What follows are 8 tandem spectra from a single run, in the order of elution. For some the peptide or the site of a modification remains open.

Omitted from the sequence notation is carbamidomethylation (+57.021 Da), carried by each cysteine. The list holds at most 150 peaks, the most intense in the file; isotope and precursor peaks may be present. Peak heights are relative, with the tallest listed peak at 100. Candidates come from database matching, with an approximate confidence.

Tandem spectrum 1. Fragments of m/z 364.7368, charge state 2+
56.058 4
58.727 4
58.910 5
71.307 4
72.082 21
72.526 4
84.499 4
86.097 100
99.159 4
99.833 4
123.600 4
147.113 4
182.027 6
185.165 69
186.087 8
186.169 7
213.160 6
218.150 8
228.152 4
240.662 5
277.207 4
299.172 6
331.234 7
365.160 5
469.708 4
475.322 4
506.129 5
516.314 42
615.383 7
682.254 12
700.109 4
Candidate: LVGQLAK
Posterior probability: 45%
Other contenders: LVGQIAK 45%
I/L variants: identical fragment masses.
Measured neutral mass: 727.459 Da
Marked peaks (top candidate): immonium V (72.082); immonium L/I (86.097); y1 (147.113); a2 (185.165); int(GQ) (186.087); a2 M+1 (186.169); b2 (213.160); y2 (218.150); int(GQL) (299.172); y3 (331.234); y5 (516.314); y6 (615.383)

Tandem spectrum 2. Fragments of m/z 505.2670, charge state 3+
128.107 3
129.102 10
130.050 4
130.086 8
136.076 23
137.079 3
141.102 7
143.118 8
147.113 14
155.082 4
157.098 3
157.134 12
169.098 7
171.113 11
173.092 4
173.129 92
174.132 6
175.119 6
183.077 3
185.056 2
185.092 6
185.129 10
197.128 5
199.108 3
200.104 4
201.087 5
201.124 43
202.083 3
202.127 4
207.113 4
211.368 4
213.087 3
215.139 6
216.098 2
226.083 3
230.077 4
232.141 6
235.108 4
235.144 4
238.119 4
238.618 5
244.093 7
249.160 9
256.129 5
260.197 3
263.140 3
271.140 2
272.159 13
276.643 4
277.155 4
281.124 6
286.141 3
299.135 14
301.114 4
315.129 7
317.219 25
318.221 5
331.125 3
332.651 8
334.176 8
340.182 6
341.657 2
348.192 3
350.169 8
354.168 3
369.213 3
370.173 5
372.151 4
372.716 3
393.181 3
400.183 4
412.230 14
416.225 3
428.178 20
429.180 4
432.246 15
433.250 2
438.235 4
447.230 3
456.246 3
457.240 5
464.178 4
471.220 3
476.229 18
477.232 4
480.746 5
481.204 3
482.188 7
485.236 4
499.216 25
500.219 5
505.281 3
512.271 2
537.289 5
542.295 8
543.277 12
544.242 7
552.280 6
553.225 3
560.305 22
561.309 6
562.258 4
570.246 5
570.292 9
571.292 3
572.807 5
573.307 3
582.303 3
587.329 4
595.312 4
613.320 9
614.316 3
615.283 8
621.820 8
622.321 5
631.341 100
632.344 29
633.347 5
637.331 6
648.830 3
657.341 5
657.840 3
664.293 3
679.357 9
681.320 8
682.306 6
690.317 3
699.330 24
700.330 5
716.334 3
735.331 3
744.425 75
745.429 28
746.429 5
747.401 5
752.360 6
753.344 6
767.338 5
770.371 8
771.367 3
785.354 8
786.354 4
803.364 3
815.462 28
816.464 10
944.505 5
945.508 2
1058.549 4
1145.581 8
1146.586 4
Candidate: TVAPSNEALAQDGLK
Posterior probability: 99%
Other contenders: none found
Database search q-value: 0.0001 | Measured neutral mass: 1512.779 Da
Marked peaks: y1-H2O (129.102); y1-NH3 (130.086); int(AP-CO) (141.102); int(VA-CO) (143.118); y1 (147.113); int(PS-CO) (157.098); int(AL-CO) (157.134); int(AP) (169.098); int(VA) (171.113); int(EA-CO) (173.092); a2 (173.129); a2 M+1 (174.132); int(EA-H2O) (183.077); int(PS) (185.092); int(AL) (185.129); int(AQ) (200.104); int(EA) (201.087); b2 (201.124); int(SN) (202.083); b2 M+1 (202.127); int(NE-CO) (216.098); int(NE-H2O) (226.083); int(APS-H2O) (238.119); int(NE) (244.093); int(APS) (256.129); y2 (260.197); b3 (272.159); int(PSN-H2O) (281.124); int(DGL) (286.141); int(PSN) (299.135); int(QDG) (301.114); int(NEA) (315.129); y3 (317.219); y3 M+1 (318.221); int(SNE) (331.125); b4 (369.213); int(APSN) (370.173); int(AQDG) (372.151); y7^2 (372.716); int(PSNE) (428.178); int(PSNE) M+1 (429.180); y4 (432.246); y4 M+1 (433.250); b5-H2O (438.235); b5 (456.246); int(PSNEA) (499.216); int(PSNEA) M+1 (500.219); y5-H2O (542.295); y5-NH3 (543.277); b6-H2O (552.280); y5 (560.305); y5 M+1 (561.309); b6 (570.292); b6 M+1 (571.292); y12^2 (621.820); y12^2 M+1 (622.321); y6 (631.341); y6 M+1 (632.344); y6 M+2 (633.347); y13-NH3^2 (648.830); y13^2 (657.341); y13^2 M+1 (657.840); b7-H2O (681.320); b7-NH3 (682.306); b7 (699.330); b7 M+1 (700.330); y7 (744.425); y7 M+1 (745.429); y7 M+2 (746.429); b8-H2O (752.360); b8-NH3 (753.344); b8 (770.371); b8 M+1 (771.367); y8 (815.462); y8 M+1 (816.464); y9 (944.505); y9 M+1 (945.508); y10 (1058.549); y11 (1145.581); y11 M+1 (1146.586)

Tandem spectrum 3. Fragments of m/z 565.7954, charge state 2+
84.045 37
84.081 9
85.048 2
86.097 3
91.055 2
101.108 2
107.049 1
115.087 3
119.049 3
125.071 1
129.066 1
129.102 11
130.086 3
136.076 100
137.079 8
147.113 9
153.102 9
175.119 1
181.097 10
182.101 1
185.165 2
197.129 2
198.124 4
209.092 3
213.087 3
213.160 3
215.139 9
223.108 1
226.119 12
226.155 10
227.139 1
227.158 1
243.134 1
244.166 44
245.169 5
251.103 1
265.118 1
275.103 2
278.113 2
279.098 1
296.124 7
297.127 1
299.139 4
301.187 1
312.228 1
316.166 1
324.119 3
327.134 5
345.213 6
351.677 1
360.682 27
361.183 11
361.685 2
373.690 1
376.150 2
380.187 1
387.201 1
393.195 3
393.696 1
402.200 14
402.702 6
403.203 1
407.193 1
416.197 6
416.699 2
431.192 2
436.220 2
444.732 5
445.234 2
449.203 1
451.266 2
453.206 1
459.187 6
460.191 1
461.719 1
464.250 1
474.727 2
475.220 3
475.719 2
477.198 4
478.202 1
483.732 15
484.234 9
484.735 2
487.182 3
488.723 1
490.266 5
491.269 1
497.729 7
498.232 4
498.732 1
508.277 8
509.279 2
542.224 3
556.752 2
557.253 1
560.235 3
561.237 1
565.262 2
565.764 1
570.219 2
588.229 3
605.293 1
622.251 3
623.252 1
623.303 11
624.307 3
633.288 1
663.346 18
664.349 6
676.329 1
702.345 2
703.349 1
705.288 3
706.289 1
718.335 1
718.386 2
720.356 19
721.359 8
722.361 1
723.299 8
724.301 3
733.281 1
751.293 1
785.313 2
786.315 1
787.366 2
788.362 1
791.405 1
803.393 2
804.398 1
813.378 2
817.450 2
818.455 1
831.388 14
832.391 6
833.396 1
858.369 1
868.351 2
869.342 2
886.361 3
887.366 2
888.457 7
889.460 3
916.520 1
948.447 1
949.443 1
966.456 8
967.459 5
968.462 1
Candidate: EIPQPDYLR
Posterior probability: 90%
Other contenders: none found
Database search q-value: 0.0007 | Measured neutral mass: 1129.576 Da
Marked peaks: immonium E-H2O (84.045); immonium E-H2O M+1 (85.048); immonium L/I (86.097); immonium Y (136.076); immonium Y M+1 (137.079); y1 (175.119); a2 (215.139); b2 (243.134); int(PDY) (376.150); y6-H2O^2 (387.201); y7-NH3^2 (436.220); y7^2 (444.732); y7^2 M+1 (445.234); y3 (451.266); y5 (663.346); y5 M+1 (664.349); y6 (791.405); y7 (888.457); y7 M+1 (889.460)
Probably mixed in: VLVVGGTGTLGR/2 at m/z 564.84, with b2 (213.160); b3 (312.228); y8 (718.386); y9 (817.450); y10 (916.520)

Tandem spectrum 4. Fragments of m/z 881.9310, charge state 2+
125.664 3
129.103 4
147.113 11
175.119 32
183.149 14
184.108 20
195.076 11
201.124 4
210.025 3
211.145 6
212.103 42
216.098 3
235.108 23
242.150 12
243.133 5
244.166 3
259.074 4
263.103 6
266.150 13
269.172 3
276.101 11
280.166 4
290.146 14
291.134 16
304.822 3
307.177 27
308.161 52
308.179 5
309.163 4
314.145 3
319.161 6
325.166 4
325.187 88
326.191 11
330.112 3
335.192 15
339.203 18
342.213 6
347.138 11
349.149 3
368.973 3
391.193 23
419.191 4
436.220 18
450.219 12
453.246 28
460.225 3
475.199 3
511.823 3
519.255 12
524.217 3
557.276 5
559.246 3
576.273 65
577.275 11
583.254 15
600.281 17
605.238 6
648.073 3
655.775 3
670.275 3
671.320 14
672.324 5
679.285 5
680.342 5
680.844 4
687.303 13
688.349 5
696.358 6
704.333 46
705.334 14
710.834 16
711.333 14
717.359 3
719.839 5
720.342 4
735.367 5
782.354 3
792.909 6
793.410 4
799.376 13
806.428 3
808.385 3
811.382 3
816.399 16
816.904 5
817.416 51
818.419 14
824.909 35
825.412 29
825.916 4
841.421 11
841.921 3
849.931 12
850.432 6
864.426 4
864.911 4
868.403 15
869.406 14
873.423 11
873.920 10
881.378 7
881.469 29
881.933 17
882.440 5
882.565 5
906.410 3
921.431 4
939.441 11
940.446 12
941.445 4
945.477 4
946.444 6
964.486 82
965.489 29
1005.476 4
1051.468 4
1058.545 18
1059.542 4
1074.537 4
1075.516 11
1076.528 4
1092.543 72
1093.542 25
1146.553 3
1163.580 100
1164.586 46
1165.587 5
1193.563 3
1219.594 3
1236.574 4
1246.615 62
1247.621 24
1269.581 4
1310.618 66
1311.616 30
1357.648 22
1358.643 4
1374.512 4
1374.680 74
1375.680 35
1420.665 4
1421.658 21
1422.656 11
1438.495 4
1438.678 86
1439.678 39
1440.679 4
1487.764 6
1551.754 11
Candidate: NPIQM[Oxidation]AQFLQGQTDR
Posterior probability: 99%
Other contenders: none found
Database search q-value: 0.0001 | Measured neutral mass: 1761.847 Da
Marked peaks: y1 (175.119); int(PI-CO) (183.149); a2 (184.108); b2-NH3 (195.076); int(PI) (211.145); b2 (212.103); int(IQ) (242.150); int(QM[Oxidation]) (276.101); y2 (290.146); b3-H2O (307.177); b3-NH3 (308.161); b3-H2O M+1 (308.179); b3-NH3 M+1 (309.163); int(QGQ) (314.145); b3 (325.187); b3 M+1 (326.191); int(PIQ) (339.203); int(QM[Oxidation]A) (347.138); y3 (391.193); b4-NH3 (436.220); b4 (453.246); int(IQM[Oxidation]A) (460.225); int(QM[Oxidation]AQ) (475.199); y4 (519.255); int(PIQM[Oxidation]A) (557.276); y5-NH3 (559.246); y5 (576.273); y5 M+1 (577.275); b5-NH3 (583.254); b5 (600.281); b6 (671.320); b6 M+1 (672.324); y6-NH3 (687.303); y6 (704.333); y6 M+1 (705.334); y12-H2O^2 (710.834); y12-H2O^2 M+1 (711.333); y12^2 (719.839); y12^2 M+1 (720.342); b7-NH3 (782.354); y14-CH4SO^2 (792.909); y14-CH4SO^2 M+1 (793.410); b7 (799.376); y14-NH3^2 (816.399); y14-NH3^2 M+1 (816.904); y7 (817.416); y7 M+1 (818.419); y14^2 (824.909); y14^2 M+1 (825.412); y14^2 M+2 (825.916); parent-CH4SO^2 (849.931); parent-CH4SO^2 M+1 (850.432); parent-NH3^2 (873.423); parent-NH3^2 M+1 (873.920); parent^2 (881.933); parent^2 M+1 (882.440); b8 (946.444); y8 (964.486); y8 M+1 (965.489); y9-H2O (1074.537); y9-NH3 (1075.516); y9-NH3 M+1 (1076.528); y9 (1092.543); y9 M+1 (1093.542); y10-NH3 (1146.553); y10 (1163.580); y10 M+1 (1164.586); y10 M+2 (1165.587); y11-CH4SO (1246.615); y11-CH4SO M+1 (1247.621); y11 (1310.618); y11 M+1 (1311.616); y12-CH4SO (1374.680); y12-CH4SO M+1 (1375.680); y12-H2O (1420.665); y12-NH3 (1421.658); y12-NH3 M+1 (1422.656); y12 (1438.678); y12 M+1 (1439.678); y12 M+2 (1440.679); y13-CH4SO (1487.764); y13 (1551.754)
Probably mixed in: DFDDSNQAGDFVDSTK/2 at m/z 880.87, with y1 (147.113); b2 (263.103); y3 (335.192); y4 (450.219); y6 (696.358); y7 (811.382); y8 (868.403); y9 (939.441)

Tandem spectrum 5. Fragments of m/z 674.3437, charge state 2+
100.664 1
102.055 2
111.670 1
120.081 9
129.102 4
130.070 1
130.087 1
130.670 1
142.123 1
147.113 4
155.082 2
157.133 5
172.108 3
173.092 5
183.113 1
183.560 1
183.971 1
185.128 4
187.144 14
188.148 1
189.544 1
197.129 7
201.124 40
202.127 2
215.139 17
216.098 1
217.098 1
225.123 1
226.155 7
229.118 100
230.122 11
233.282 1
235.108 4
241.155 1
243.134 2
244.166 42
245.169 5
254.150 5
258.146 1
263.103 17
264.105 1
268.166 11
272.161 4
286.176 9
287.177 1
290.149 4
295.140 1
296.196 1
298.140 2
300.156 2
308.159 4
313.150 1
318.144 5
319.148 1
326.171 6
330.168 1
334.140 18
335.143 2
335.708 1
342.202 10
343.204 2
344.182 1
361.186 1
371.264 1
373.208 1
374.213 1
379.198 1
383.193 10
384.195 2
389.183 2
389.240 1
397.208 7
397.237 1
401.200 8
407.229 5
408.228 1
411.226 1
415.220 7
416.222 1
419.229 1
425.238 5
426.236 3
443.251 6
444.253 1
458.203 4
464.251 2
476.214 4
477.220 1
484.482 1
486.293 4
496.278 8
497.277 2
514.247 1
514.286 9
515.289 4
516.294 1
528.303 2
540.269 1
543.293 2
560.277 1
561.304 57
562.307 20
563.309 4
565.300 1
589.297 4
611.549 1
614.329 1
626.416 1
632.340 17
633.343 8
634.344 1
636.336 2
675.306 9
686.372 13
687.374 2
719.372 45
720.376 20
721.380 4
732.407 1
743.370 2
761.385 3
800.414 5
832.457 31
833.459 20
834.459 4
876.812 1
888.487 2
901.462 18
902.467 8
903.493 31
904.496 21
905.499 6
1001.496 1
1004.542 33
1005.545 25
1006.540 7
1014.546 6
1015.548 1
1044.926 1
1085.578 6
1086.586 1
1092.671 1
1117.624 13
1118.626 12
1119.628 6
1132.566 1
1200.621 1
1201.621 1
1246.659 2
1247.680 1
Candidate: FDAITNPAELEK
Posterior probability: 90%
Other contenders: none found
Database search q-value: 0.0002 | Measured neutral mass: 1346.673 Da
Marked peaks: immonium E (102.055); immonium F (120.081); y1-H2O (129.102); y1-NH3 (130.087); y1 (147.113); a2 (235.108); y2-H2O (258.146); b2 (263.103); b2 M+1 (264.105); b3 (334.140); b3 M+1 (335.143); y3 (389.240); y10^2 (543.293); y6 (686.372); y6 M+1 (687.374); y7 (800.414); y8 (901.462); y8 M+1 (902.467); y9 (1014.546); y9 M+1 (1015.548); y10 (1085.578); y10 M+1 (1086.586)
Probably mixed in: VEITAISAPGYPK/2 at m/z 673.37, with b2 (229.118); y2 (244.166); b3 (342.202); y3 (407.229); b4 (443.251); y4 (464.251); b5 (514.286); y5 (561.304); y6 (632.340); y7 (719.372); y8 (832.457); y9 (903.493); y10 (1004.542); y11 (1117.624); y12 (1246.659)

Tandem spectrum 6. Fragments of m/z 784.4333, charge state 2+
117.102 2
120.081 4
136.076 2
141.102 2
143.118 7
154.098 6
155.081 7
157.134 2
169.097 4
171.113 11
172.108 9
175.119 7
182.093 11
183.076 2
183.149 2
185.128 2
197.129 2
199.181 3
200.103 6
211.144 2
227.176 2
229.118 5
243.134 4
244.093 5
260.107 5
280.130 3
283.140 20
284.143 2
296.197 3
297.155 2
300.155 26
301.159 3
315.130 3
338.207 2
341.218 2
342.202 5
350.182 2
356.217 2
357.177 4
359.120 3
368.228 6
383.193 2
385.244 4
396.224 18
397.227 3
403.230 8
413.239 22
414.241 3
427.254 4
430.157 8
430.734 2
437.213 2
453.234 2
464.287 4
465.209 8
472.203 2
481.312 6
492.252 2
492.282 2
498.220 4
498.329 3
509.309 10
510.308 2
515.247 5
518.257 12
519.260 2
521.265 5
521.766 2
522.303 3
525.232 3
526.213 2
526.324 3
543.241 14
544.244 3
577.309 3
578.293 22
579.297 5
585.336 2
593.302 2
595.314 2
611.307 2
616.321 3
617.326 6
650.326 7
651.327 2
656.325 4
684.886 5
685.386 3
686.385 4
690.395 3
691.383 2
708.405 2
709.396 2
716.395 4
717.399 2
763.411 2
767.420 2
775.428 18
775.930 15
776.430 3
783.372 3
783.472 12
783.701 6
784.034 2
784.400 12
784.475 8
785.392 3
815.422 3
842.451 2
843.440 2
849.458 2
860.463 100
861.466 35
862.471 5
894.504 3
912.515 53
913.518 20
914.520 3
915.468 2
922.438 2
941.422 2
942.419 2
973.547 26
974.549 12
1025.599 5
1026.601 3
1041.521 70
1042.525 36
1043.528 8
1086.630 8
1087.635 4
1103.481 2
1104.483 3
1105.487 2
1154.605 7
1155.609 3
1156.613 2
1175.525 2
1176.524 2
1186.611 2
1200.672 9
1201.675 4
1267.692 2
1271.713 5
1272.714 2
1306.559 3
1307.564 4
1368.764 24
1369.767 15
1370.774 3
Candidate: QAPANLLPIGTGPYR
Posterior probability: 99%
Other contenders: none found
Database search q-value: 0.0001 | Measured neutral mass: 1566.852 Da
Marked peaks: immonium Y (136.076); a2 (172.108); y1 (175.119); b2-H2O (182.093); b2-NH3 (183.076); b2 (200.103); b3-NH3 (280.130); int(PAN) (283.140); int(PAN) M+1 (284.143); b3 (297.155); int(NLL) (341.218); b4-H2O (350.182); int(PANL) (396.224); int(PANL) M+1 (397.227); y8^2 (430.734); b5-NH3 (465.209); y4 (492.252); int(PANLL) (509.309); int(PANLL) M+1 (510.308); b6-H2O (577.309); b6-NH3 (578.293); b6-NH3 M+1 (579.297); y5 (593.302); b6 (595.314); y6 (650.326); y6 M+1 (651.327); y13^2 (684.886); y13^2 M+1 (685.386); b7-H2O (690.395); b7-NH3 (691.383); b7 (708.405); y7 (763.411); parent-H2O^2 (775.428); parent-H2O^2 M+1 (775.930); parent-H2O^2 M+2 (776.430); y8-H2O (842.451); y8-NH3 (843.440); y8 (860.463); y8 M+1 (861.466); y8 M+2 (862.471); y9 (973.547); y9 M+1 (974.549); y10 (1086.630); y10 M+1 (1087.635); y11 (1200.672); y11 M+1 (1201.675); y12 (1271.713); y12 M+1 (1272.714); y13 (1368.764); y13 M+1 (1369.767); y13 M+2 (1370.774)

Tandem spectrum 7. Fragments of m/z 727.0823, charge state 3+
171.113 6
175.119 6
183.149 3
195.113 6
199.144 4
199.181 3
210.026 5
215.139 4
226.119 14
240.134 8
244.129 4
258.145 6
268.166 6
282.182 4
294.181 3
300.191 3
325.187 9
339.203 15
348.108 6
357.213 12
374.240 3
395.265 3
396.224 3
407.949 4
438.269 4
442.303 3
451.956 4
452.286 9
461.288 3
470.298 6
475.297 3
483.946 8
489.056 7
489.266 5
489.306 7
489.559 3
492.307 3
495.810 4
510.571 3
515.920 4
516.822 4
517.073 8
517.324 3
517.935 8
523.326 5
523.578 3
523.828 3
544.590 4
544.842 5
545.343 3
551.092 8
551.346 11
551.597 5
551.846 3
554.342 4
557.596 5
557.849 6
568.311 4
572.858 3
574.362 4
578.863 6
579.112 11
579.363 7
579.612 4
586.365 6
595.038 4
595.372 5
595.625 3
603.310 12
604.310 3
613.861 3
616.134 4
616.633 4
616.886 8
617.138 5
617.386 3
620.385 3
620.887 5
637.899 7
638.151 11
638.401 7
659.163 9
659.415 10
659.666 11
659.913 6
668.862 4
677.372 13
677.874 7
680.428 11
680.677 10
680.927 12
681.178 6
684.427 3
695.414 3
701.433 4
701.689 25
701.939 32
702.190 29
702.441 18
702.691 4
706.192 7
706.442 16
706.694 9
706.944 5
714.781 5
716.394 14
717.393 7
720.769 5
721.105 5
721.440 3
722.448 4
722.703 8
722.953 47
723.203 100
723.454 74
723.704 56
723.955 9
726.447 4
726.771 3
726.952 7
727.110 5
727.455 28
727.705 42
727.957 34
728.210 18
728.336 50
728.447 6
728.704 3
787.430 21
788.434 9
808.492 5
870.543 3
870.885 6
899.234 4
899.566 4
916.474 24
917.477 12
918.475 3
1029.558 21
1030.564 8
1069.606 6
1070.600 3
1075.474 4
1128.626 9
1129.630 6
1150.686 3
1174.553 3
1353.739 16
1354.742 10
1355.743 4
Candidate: GISVLLTAAPQVLEALNDQVK
Posterior probability: 99%
Other contenders: none found
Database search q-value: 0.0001 | Measured neutral mass: 2178.225 Da
Marked peaks: b2 (171.113); int(TAA-H2O) (226.119); b3-H2O (240.134); int(TAA) (244.129); b3 (258.145); int(ISV-H2O) (282.182); int(ISV) (300.191); int(PQV) (325.187); b4-H2O (339.203); b4 (357.213); y3 (374.240); int(APQV) (396.224); int(PQVL) (438.269); a5 (442.303); b5-H2O (452.286); b5 (470.298); y4 (489.266); y5 (603.310); y5 M+1 (604.310); y12-NH3^2 (668.862); y12^2 (677.372); y12^2 M+1 (677.874); b7 (684.427); y6 (716.394); y6 M+1 (717.393); y7 (787.430); y7 M+1 (788.434); b9-H2O (808.492); y8 (916.474); y8 M+1 (917.477); y8 M+2 (918.475); y9 (1029.558); y9 M+1 (1030.564); y10 (1128.626); y10 M+1 (1129.630); b12 (1150.686); y12 (1353.739); y12 M+1 (1354.742); y12 M+2 (1355.743)

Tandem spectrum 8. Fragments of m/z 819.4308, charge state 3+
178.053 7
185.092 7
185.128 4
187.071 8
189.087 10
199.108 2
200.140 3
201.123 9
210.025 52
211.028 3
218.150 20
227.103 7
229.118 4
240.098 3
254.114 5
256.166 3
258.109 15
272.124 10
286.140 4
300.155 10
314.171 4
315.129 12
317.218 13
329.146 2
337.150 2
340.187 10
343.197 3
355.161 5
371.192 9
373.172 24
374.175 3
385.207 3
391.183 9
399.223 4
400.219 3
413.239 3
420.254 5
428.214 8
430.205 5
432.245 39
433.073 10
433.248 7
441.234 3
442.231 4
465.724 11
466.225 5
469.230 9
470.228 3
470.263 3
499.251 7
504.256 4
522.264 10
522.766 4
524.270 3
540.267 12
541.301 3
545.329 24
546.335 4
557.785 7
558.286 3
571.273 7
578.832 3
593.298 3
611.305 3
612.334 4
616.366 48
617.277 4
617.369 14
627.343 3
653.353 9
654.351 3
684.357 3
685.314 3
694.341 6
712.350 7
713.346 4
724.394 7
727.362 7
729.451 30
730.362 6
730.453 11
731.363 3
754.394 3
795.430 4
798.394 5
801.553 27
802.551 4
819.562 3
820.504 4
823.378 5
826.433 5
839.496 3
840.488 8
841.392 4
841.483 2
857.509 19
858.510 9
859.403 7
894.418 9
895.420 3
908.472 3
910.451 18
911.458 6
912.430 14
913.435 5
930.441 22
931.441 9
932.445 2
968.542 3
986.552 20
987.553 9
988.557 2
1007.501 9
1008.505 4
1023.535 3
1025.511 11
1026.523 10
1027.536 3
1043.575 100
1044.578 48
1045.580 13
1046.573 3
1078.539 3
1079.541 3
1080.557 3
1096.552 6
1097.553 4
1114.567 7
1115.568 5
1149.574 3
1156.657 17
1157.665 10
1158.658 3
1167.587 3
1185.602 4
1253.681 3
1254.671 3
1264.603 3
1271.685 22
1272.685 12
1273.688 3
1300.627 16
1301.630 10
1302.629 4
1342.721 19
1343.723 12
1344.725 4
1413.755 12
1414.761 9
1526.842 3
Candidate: TSTTPEIEALAADIGEQIAIDVAK
Posterior probability: 99%
Other contenders: none found
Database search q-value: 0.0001 | Measured neutral mass: 2455.271 Da
Marked peaks: int(AL) (185.128); int(AD) (187.071); b2 (189.087); int(TP) (199.108); y2-H2O (200.140); y2-NH3 (201.123); y2 (218.150); int(PE) (227.103); int(DI) (229.118); int(EQ-H2O) (240.098); int(ALA) (256.166); int(EQ) (258.109); b3-H2O (272.124); int(DIG) (286.140); int(TTP) (300.155); int(IEA) (314.171); int(GEQ) (315.129); y3 (317.218); int(PEI) (340.187); int(EQI) (371.192); b4-H2O (373.172); b4-H2O M+1 (374.175); int(EALA) (385.207); b4 (391.183); int(AIDV) (399.223); int(IAID) (413.239); y8-H2O^2 (420.254); int(IGEQ) (428.214); y4 (432.245); y4 M+1 (433.248); int(TPEI) (441.234); int(EQIA) (442.231); int(PEIE) (469.230); int(PEIE) M+1 (470.228); int(PEIEA) (540.267); y5 (545.329); y5 M+1 (546.335); y11^2 (578.832); y6 (616.366); b6 (617.277); y6 M+1 (617.369); y12-H2O^2 (627.343); int(PEIEAL) (653.353); int(PEIEAL) M+1 (654.351); b7-H2O (712.350); b7-H2O M+1 (713.346); y7 (729.451); b7 (730.362); y7 M+1 (730.453); b7 M+1 (731.363); y8-H2O (839.496); y8-NH3 (840.488); b8-H2O (841.392); y8 (857.509); y8 M+1 (858.510); b8 (859.403); b9-H2O (912.430); b9-H2O M+1 (913.435); b9 (930.441); b9 M+1 (931.441); b9 M+2 (932.445); y9-H2O (968.542); y9 (986.552); y9 M+1 (987.553); y9 M+2 (988.557); b10-H2O (1025.511); y10 (1043.575); y10 M+1 (1044.578); y10 M+2 (1045.580); b11-H2O (1096.552); b11-H2O M+1 (1097.553); b11 (1114.567); b11 M+1 (1115.568); y11 (1156.657); y11 M+1 (1157.665); y11 M+2 (1158.658); b12-H2O (1167.587); b12 (1185.602); y12-H2O (1253.681); y12 (1271.685); y12 M+1 (1272.685); y12 M+2 (1273.688); b13 (1300.627); b13 M+1 (1301.630); b13 M+2 (1302.629); y13 (1342.721); y13 M+1 (1343.723); y13 M+2 (1344.725); y14 (1413.755); y14 M+1 (1414.761); y15 (1526.842)

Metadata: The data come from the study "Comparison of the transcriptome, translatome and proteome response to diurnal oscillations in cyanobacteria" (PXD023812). Organism: Synechocystis sp. PCC 6803 substr. GT-I. Recorded for this sample: strain: PCC 6803 substrain GT-I; material: cells; medium: BG-11; setting: turbidostat photobioreactor, artificial day-night light regime, 7% CO2. The protease used was trypsin. Spectra were acquired by HCD fragmentation; the instrument was Q Exactive HF.